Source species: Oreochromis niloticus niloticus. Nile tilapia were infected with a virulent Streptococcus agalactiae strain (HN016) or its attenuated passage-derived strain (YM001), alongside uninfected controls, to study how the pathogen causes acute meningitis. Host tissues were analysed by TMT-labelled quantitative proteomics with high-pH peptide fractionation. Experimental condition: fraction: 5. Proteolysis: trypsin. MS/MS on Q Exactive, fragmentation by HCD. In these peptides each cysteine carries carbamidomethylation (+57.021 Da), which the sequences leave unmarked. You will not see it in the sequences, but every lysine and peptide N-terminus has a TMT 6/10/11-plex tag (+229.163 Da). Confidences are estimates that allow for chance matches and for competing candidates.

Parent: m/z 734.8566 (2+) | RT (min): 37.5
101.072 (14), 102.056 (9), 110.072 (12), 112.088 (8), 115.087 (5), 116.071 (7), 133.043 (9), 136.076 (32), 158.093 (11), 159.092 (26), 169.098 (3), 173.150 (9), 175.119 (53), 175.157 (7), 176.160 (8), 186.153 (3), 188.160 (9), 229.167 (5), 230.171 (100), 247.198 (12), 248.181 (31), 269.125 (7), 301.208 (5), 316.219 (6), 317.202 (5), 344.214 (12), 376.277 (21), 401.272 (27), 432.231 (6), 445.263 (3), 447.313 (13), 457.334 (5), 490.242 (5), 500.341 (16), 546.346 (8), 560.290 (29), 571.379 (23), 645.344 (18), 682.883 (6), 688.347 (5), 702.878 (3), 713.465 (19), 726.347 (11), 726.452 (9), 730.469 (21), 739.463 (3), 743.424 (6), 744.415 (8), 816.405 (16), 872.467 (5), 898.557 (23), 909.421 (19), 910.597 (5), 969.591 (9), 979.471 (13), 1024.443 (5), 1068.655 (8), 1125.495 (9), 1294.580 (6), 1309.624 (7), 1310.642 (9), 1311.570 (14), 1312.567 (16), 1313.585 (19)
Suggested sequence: NTDQQYWER (99%)
Theoretical neutral mass: 1467.6945 Da; Matched intensity: 46%; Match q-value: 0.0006
Fragment assignments: 230.171 is intact tag, 175.119 is y1, 136.076 is Y immonium, 560.290 is b3, 159.092 is W immonium, 909.421 is y6, 816.405 is b5, 101.072 is Q immonium, 979.471 is b6, 344.214 is b1, 726.347 is precursor-NH3²⁺, 158.093 is y1-NH3, 1125.495 is y8, 102.056 is E immonium, 112.088 is R-NH3 immonium, 1294.580 is b8, 316.219 is a1, 490.242 is y3, 1024.443 is y7, 688.347 is b4, 445.263 is b2